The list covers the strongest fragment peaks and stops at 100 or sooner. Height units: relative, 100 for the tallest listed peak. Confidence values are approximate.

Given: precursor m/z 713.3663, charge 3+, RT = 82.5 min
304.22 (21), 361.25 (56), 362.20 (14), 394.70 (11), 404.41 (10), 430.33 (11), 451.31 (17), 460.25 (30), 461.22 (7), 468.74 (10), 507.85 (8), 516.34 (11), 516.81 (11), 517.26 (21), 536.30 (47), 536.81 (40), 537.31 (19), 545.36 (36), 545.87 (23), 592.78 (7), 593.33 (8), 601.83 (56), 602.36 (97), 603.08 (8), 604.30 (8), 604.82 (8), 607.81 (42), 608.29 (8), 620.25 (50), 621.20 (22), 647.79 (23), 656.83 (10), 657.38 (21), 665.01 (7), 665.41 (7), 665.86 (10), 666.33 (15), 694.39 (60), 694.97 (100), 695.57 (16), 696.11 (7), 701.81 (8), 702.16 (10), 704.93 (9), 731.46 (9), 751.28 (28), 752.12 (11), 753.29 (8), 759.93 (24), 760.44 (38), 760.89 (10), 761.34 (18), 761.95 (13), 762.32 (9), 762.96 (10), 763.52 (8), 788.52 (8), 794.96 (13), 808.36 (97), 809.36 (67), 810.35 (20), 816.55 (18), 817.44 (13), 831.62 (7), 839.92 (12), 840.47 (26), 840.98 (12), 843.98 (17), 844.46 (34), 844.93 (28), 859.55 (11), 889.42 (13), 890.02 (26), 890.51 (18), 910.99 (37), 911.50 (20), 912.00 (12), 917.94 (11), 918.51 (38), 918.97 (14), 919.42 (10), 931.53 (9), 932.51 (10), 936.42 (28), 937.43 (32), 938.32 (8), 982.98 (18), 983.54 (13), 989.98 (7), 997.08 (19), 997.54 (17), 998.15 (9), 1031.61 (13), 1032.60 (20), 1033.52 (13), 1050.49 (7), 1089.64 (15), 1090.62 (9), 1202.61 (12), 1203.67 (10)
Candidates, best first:
- (tmtpro)-VIEGLDTGLQGMC(cam)VGER [almost certain]
PTMs: a TMTpro tag on the N-terminus and carbamidomethylation on C13
Chemical formula: C83[13C]7H153N23[15N]2O30S2
Monoisotopic mass: 2137.0832 Da
Precursor mass error: -2.9 ppm
Bonds covered: 11 of 16
Species: Homo sapiens
Neutral mass: 2137.077 Da
Residues the ladder does not order: V1-L5, E16-R17
Fragment annotation: y2 = 304.22 | y3 = 361.25 | y4 = 460.25 | y5 = 620.25 | y6 = 751.28 | y7 = 808.36 | y8 = 936.42 | y8++ = 468.74 | b5 = 816.55 | b6 = 931.53 | b7 = 1032.60 | b8 = 1089.64 | b8++ = 545.36 | b9 = 1202.61 | b9++ = 601.83 | b10++ = 665.86 | b11++ = 694.39 | b12++ = 759.93 | b13++ = 839.92 | b14++ = 889.42 | b15++ = 917.94 | b8-H2O++ = 536.30 | b9-H2O++ = 592.78 | a5 = 788.52 | y3 isotope = 362.20 | y4 isotope = 461.22 | y5 isotope = 621.20 | y6 isotope = 752.12 | b7 isotope = 1033.52 | b8 isotope = 1090.62 | b9 isotope = 1203.67

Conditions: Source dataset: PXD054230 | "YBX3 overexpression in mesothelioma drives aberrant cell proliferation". The sample analysed here came from Homo sapiens. OOPS (AGPC phase partition) interfaces and inputs solubilised in RapiGest, reduced, alkylated, trypsin digested, TMTpro labelled, high-pH reverse-phase fractionated; nano-LC C18 on Orbitrap Eclipse, DDA with TMT MS2/MS3. Sample conditions: material: cultured cells; mixed conditions: mesothelioma patient-derived cell lines 7T, 8T, 13T and healthy primary control cells. Protease used: trypsin. Frag. method: CID. Fragments were measured at unit resolution, so match them within 0.5 m/z.